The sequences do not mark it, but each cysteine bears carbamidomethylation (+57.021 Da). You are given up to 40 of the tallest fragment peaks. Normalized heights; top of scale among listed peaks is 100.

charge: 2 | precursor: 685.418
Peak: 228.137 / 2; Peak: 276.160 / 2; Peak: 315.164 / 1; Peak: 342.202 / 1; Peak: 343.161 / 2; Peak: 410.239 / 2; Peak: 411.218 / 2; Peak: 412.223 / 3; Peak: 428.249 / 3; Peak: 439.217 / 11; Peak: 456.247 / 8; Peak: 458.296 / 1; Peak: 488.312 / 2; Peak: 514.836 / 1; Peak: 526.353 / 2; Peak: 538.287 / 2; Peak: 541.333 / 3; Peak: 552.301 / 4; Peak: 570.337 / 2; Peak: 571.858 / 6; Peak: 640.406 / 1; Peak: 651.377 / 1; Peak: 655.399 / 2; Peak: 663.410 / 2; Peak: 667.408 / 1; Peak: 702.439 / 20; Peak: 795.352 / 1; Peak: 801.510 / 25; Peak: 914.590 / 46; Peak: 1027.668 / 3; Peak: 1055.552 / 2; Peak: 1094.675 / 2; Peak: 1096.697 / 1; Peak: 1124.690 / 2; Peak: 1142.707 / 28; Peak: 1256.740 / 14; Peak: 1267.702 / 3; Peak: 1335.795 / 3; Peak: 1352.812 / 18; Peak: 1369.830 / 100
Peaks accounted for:
b2 228.137
y2 276.160
a3 315.164
int(DLL) 342.202
b3 343.161
a4 428.249
b4-NH3 439.217
b4 456.247
y4 488.312
b5-NH3 552.301
y9++ 571.858
b6-NH3 651.377
y5 702.439
y6 801.510
y7 914.590
y8 1027.668
b9 1094.675
y9-H2O 1124.690
y9 1142.707
y10 1256.740
prec 1369.830
Peptide matches:
- LNDLLVK(hib)VLEK (prob. 0.90)
Formula: C63H112N14O19 | Calculated mass: 1368.8228 Da | Bond coverage: 8 of 10

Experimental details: The material is from Mus musculus. The sample: material: kidney. Digestion enzyme: trypsin. Acquisition instrument: timsTOF Pro. Fragment m/z values are singly charged equivalents where a charge could be assigned, and as recorded otherwise.